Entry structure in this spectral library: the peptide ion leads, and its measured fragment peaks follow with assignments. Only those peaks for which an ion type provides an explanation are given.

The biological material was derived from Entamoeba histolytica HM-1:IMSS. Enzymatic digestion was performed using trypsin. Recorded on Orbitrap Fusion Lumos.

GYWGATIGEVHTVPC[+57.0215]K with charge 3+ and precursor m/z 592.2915
159.092 100 immonium W
193.097 46 a2
212.103 9 internal GAT-H2O
221.092 6 b2
230.114 12 internal GAT
307.143 11 y2
404.196 52 y3
570.296 8 y10²⁺
604.314 7 y5
620.821 8 y11²⁺
684.851 8 y13²⁺
741.371 11 y6
1026.504 26 y9
1139.581 6 y10
Confidence in the match: 99%

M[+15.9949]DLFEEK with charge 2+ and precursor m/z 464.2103
102.055 28 immonium E
120.081 66 immonium F
129.102 89 y1-H2O
130.086 49 y1-NH3
147.113 84 y1
199.071 15 b2-CH4SO
258.145 57 y2-H2O
263.069 39 b2
276.155 64 y2
312.155 25 b3-CH4SO
376.154 26 b3
387.188 46 y3-H2O
405.198 31 y3
406.161 10 internal FEE
432.211 58 parent-CH4SO²⁺
552.266 100 y4
588.265 10 b5-CH4SO
665.350 38 y5
780.375 29 y6
Confidence in the match: 99%

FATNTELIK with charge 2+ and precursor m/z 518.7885
120.081 100 immonium F
129.102 20 y1-H2O
130.086 9 y1-NH3
147.113 16 y1
173.092 2 internal AT
191.118 37 a2
216.098 5 internal TN
219.113 17 b2
260.197 5 y2
344.182 3 internal TEL
345.141 2 internal NTE
373.281 5 y3
400.729 2 y7-H2O²⁺
436.248 6 y8-H2O²⁺
446.188 3 internal TNTE
458.223 2 internal NTEL
502.325 3 y4
509.782 2 parent-H2O²⁺
603.370 6 y5
700.387 2 y6-NH3
717.414 9 y6
800.449 2 y7-H2O
801.435 2 y7-NH3
818.460 35 y7
871.486 5 y8-H2O
889.497 17 y8
Confidence in the match: 99%

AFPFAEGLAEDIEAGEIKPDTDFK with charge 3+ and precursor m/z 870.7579
191.118 56 a2
201.087 11 internal AE
217.133 100 internal FP-CO
219.113 22 b2
245.128 65 internal FP
258.108 14 internal AEG
294.181 67 y2
316.114 14 internal AED
316.165 51 b3
371.192 11 internal AEGL
387.151 10 internal EAGE
429.161 8 internal PDTD
429.198 6 internal LAED
445.208 28 internal PFAE
502.230 8 internal PFAEG
510.256 19 y4
610.812 8 y11²⁺
615.314 17 internal PFAEGL
704.323 7 y6-H2O
722.334 87 y6
789.389 7 y14²⁺
798.055 17 y22³⁺
850.430 32 y7
853.908 10 y15²⁺
889.427 24 y16²⁺
945.969 6 y17²⁺
946.468 9 y17²⁺+i
963.514 19 y8
974.480 24 y18²⁺
1039.001 12 y19²⁺
1074.520 33 y20²⁺
1092.555 8 y9
1148.053 13 y21²⁺
1149.577 40 y10
1196.580 9 y22²⁺
1220.614 33 y11
1331.649 8 y12-H2O
1349.656 35 y12
1462.741 11 y13
1577.768 15 y14
1706.811 9 y15
1777.848 10 y16
Confidence in the match: 99%